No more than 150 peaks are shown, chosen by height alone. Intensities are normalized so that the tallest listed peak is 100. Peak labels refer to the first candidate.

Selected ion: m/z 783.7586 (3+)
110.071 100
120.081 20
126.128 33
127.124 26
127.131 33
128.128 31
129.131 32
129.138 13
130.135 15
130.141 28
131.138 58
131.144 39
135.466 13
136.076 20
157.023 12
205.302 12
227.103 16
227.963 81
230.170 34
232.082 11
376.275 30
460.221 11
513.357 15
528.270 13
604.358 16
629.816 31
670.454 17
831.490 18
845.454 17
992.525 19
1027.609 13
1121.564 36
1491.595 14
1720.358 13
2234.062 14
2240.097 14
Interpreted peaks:
m/z 376.275: y1
m/z 604.358: y3
m/z 831.490: y5
m/z 845.454: b6
m/z 992.525: b7
m/z 1121.564: b8
m/z 629.816: b9^2+
m/z 110.071: immonium H
m/z 120.081: immonium F
m/z 230.170: tag ion
m/z 126.128: reporter
m/z 127.124: reporter
m/z 127.131: reporter
m/z 128.128: reporter
m/z 129.131: reporter
m/z 129.138: reporter
m/z 130.135: reporter
m/z 130.141: reporter
m/z 131.138: reporter
m/z 131.144: reporter
Best match: (tmt)-NVISSDFEHFLNLNNK(tmt) (90%)
Molecular formula: C100[13C]8H167N25[15N]2O31
Monoisotopic mass: 2348.2530 Da
Intensity explained: 69%
Cleavages seen: 7 of 15
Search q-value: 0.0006

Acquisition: The sample was taken from Drosophila melanogaster. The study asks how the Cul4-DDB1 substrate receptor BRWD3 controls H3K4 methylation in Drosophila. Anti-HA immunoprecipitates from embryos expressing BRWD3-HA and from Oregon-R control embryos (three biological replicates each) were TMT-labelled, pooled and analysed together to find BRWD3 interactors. The sample: material: embryos; time: 18-24 h after egg laying; extract: anti-HA immunoprecipitation; mixed conditions: BRWD3-HA IP and Oregon-R control IP, 3 replicates each. Proteins were proteolysed with trypsin. Which instrument and fragmentation? Orbitrap Fusion and HCD.